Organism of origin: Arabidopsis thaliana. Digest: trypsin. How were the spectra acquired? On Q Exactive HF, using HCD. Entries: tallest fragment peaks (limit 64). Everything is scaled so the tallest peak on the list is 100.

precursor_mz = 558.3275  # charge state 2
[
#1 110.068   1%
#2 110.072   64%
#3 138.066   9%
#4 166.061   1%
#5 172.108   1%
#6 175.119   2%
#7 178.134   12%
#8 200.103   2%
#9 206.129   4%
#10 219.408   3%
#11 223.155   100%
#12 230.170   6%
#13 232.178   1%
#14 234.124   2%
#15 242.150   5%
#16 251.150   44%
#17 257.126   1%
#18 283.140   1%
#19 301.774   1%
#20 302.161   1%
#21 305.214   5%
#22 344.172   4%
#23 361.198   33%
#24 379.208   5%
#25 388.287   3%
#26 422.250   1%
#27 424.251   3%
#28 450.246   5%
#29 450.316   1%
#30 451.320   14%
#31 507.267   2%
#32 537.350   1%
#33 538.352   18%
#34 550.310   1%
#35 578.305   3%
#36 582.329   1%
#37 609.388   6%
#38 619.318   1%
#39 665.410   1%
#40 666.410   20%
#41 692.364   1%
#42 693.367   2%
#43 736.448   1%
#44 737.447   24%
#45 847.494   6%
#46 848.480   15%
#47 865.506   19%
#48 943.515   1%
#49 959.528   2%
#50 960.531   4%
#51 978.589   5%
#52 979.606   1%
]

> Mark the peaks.
451.320 [y1 +K[TMTpro]]; 538.352 [y2 +S]; 609.388 [y3 +A]; 666.410 [y4 +G]; 737.447 [y5 +A]; 865.506 [y6 +Q]; 978.589 [y7 +I]; 251.150 [b2 +HI]; 379.208 [b3 +Q]; 450.246 [b4 +A]; 507.267 [b5 +G]; 578.305 [b6 +A]; 847.494 [y6-H2O]; 848.480 [y6-NH3]; 424.251 [y6-H2O²⁺]; 361.198 [b3-H2O]; 223.155 [a2]; 422.250 [a4]; 550.310 [a6]; 172.108 [int. QA-CO]; 200.103 [int. QA]; 242.150 [int. IQ]; 257.126 [int. QAG]; 110.072 [imm. H]; 305.214 [cleaved tag]

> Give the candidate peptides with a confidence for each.
HIQAGASK[TMTpro] (prob. 99%)

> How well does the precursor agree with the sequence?
That is an error of -1.3 ppm, since the calculated m/z is 558.3282.

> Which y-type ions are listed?
y1, y2, y3, y4, y5, y6 and y7.